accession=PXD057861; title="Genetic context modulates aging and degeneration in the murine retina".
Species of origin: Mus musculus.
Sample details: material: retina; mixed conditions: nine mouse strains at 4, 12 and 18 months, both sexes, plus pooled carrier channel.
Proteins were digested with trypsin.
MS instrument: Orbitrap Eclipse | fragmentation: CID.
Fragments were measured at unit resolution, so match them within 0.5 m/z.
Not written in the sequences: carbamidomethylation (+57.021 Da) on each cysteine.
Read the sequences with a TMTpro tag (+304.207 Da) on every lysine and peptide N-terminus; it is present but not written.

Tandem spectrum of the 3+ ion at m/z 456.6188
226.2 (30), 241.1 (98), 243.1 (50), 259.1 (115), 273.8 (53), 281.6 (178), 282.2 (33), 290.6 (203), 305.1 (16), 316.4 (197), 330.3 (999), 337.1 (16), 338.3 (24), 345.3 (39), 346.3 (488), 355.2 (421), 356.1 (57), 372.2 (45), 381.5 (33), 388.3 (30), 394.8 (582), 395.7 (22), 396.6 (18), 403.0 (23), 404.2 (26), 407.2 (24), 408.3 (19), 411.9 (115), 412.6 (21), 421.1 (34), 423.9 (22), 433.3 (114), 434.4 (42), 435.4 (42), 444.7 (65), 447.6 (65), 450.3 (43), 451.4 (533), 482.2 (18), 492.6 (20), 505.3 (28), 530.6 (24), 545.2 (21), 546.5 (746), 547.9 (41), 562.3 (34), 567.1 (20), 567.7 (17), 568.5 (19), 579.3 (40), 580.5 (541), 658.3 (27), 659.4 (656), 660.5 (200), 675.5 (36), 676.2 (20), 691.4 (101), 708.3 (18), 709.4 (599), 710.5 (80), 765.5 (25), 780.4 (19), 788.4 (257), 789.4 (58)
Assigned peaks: y1 (451.4) | y2 (580.5) | y2²⁺ (290.6) | y3 (709.4) | y3²⁺ (355.2) | y4²⁺ (411.9) | b3 (546.5) | b4 (659.4) | b4²⁺ (330.3) | b5 (788.4) | b5²⁺ (394.8) | y1-H2O (433.3) | y3-H2O (691.4) | b4 13C (660.5) | y3 13C (710.5) | b5 13C (789.4)
Suggested sequence: IAGLEEK
Chance of being right: 45%
Alternatives: AGIIEEK (20%)
The evidence is split between these peptides.
Neutral mass: 1366.835 Da